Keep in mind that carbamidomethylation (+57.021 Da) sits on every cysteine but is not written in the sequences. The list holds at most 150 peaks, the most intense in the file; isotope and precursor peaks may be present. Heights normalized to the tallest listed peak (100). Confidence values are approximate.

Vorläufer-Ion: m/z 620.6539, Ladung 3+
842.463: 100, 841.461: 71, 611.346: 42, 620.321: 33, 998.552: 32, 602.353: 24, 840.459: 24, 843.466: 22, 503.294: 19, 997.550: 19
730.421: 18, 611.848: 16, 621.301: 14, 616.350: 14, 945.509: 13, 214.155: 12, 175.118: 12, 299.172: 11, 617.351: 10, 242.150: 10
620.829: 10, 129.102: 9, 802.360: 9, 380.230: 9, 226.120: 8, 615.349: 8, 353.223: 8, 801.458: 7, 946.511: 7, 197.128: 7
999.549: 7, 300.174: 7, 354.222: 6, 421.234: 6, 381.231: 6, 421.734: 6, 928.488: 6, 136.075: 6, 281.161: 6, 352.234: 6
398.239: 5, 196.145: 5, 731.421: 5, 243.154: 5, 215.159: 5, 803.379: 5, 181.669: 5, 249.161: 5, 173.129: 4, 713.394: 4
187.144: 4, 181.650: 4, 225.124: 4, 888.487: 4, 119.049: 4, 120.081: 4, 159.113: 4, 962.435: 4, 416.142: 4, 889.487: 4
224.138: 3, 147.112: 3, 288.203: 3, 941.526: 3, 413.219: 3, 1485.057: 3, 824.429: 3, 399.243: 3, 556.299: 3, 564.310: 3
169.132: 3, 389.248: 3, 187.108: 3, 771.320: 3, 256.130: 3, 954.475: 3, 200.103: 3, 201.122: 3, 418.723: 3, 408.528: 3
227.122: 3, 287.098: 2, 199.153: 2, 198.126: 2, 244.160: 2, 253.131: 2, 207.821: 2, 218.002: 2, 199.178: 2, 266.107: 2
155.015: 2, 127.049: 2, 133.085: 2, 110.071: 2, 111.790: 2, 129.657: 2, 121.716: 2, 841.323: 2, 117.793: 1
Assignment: VSSIENGDIGSAQVNTLR
Assignment confidence: 99%
Alternatives: none
PTMs: none
Calculated monoisotopic mass: 1858.9385 Da
Precursor mass error: +0.8 ppm
Intensity explained: 15%
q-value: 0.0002
Protein match: Putative antitoxin HigA2 (higA2, O53467)
Measured neutral mass: 1858.940 Da
Order not shown by the fragments: V1-S2, S3-D8, Q13-V14
Fragment ions: a2 at 159.11; y1 at 175.12; b2 at 187.11; b3-H2O at 256.13; y2 at 288.20; y3 at 389.25; y4 at 503.29; y6-NH3 at 713.39; y6 at 730.42; y6 13C at 731.42; y7 at 801.46; b8 at 802.36; y8 at 888.49; y8 13C at 889.49; y9-NH3 at 928.49; y9 at 945.51; y9 13C at 946.51
Likely interfering peptide: QLGVPQPETLR (2+), giving b2 at 242.15; b3 at 299.17; b4 at 398.24; y5 at 615.35; y7 at 840.46

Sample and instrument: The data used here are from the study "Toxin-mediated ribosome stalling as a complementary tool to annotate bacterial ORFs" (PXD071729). The specimen is from Mycobacterium tuberculosis H37Rv. Cleaved with trypsin. Mass spectrometer used: Orbitrap Eclipse.